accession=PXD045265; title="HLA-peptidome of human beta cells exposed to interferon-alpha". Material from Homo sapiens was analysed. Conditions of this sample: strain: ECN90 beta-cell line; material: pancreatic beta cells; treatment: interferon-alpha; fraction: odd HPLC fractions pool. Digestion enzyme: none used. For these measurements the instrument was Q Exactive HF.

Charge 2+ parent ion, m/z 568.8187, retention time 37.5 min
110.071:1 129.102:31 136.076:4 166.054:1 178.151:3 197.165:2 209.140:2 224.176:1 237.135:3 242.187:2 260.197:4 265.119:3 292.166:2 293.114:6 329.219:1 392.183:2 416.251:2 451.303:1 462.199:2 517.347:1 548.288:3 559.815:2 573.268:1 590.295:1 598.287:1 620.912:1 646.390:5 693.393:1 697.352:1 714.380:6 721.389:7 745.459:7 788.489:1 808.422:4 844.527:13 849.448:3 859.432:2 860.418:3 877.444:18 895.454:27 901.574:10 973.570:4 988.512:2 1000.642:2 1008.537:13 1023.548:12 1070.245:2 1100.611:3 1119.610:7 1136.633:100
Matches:
  KLSSPSNYKL (prob. 99%)
Modified residues: none
Chemical formula: C51H85N13O16
Calculated monoisotopic mass: 1135.6237 Da
Error: -0.8 ppm
Bond coverage: 6 of 9
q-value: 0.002
Observed mass: 1135.623 Da
Annotated peaks:
110.071 1 unassigned
129.102 31 unassigned
136.076 4 imm. Y
166.054 1 unassigned
178.151 3 unassigned
197.165 2 unassigned
209.140 2 unassigned
224.176 1 b2-H2O+
237.135 3 unassigned
242.187 2 b2+
260.197 4 y2+
265.119 3 unassigned
292.166 2 unassigned
293.114 6 unassigned
329.219 1 b3+
392.183 2 unassigned
416.251 2 b4+
451.303 1 unassigned
462.199 2 int(PSNY)
517.347 1 unassigned
548.288 3 unassigned
559.815 2 precursor-H2O++
573.268 1 unassigned
590.295 1 int(PSNYK)
598.287 1 unassigned
620.912 1 unassigned
646.390 5 unassigned
693.393 1 unassigned
697.352 1 b7-NH3+
714.380 6 b7+
721.389 7 y6+
745.459 7 unassigned
788.489 1 unassigned
808.422 4 y7+
844.527 13 unassigned
849.448 3 a8+
859.432 2 b8-H2O+
860.418 3 b8-NH3+
877.444 18 b8+
895.454 27 y8+
901.574 10 unassigned
973.570 4 unassigned
988.512 2 b9-NH3+
1000.642 2 unassigned
1008.537 13 y9+
1023.548 12 unassigned
1070.245 2 unassigned
1100.611 3 unassigned
1119.610 7 unassigned
1136.633 100 precursor+